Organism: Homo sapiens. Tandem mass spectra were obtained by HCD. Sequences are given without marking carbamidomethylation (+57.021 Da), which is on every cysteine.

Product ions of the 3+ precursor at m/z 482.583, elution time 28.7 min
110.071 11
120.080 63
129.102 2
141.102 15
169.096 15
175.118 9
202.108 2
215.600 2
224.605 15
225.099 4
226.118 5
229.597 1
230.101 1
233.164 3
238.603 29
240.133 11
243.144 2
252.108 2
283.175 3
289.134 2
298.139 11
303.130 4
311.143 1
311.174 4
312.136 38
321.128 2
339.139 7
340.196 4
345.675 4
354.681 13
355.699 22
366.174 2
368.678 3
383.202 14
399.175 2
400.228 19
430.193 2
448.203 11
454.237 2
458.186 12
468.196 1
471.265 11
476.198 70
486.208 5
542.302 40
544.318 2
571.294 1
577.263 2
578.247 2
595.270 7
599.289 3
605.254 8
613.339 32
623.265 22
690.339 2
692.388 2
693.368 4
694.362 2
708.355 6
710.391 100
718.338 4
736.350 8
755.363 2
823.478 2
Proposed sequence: HSGGHFIPAAAPQR
Estimated confidence: secure, 99%
Not ruled out: none
Mods: none
Intensity explained: 87%
Source protein: Esterase OVCA2 (OVCA2, Q8WZ82)
Protein positions: 202-215
Protein's organism: Homo sapiens
Observed mass: 1444.727 Da
Residues the ladder does not order: H1-S2, P12-Q13
Peak labels:
m/z 110.071: imm(H)
m/z 120.080: imm(F)
m/z 141.102: internal-PA-CO
m/z 169.096: internal-PA
m/z 175.118: y1
m/z 225.099: b2
m/z 226.118: internal-PQ
m/z 229.597: b5-H2O++
m/z 238.603: b5++
m/z 240.133: internal-PAA
m/z 252.108: internal-GGH
m/z 303.130: b6-H2O++
m/z 311.143: a4
m/z 312.136: b6++
m/z 321.128: b4-H2O
m/z 339.139: b4
m/z 355.699: y7++
m/z 368.678: b7++
m/z 383.202: y3-NH3
m/z 399.175: internal-GGHF
m/z 400.228: y3
m/z 448.203: a5
m/z 454.237: y4-NH3
m/z 458.186: b5-H2O
m/z 471.265: y4
m/z 476.198: b5
m/z 542.302: y5
m/z 595.270: a6
m/z 605.254: b6-H2O
m/z 613.339: y6
m/z 623.265: b6
m/z 693.368: y7-NH3
m/z 708.355: a7
m/z 710.391: y7
m/z 718.338: b7-H2O
m/z 736.350: b7
m/z 823.478: y8